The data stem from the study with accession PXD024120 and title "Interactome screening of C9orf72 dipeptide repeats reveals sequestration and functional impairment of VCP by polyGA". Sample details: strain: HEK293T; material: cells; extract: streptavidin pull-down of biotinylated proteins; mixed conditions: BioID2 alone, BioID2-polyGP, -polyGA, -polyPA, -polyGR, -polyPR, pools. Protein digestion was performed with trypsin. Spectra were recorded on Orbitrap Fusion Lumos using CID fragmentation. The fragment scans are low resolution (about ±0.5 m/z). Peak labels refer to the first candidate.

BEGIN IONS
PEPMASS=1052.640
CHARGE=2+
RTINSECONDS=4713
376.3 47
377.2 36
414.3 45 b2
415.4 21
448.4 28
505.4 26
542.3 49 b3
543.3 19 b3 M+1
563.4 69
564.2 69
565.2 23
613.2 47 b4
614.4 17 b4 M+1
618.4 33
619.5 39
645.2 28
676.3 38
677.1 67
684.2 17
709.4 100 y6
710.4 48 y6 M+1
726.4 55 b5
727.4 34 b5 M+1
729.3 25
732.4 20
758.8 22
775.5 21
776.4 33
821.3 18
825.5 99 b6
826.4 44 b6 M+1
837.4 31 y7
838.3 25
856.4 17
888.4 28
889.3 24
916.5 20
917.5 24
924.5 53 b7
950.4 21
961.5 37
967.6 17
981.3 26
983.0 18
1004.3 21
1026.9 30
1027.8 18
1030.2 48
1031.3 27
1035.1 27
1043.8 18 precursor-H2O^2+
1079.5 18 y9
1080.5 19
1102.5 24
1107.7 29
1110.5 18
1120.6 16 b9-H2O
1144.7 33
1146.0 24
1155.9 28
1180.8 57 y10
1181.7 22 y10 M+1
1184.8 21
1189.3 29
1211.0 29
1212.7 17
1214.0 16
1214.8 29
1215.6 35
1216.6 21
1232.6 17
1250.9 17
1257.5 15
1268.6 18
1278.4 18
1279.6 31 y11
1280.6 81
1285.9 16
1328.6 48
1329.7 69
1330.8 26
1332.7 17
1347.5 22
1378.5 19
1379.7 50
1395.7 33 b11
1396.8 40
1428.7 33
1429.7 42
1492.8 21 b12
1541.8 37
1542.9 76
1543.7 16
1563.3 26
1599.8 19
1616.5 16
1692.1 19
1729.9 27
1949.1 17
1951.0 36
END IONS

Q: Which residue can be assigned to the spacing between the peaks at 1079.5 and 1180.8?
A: The separation is 101.3, consistent with threonine (T) at residue mass 101.0.

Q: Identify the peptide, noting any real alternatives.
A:
1. (+229.16)-ALQALVVTLEQPPNLLR [very high]

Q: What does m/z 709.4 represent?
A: Ion y6 is the peak at m/z 709.4: the last 6 residues (PPNLLR), charge 1+.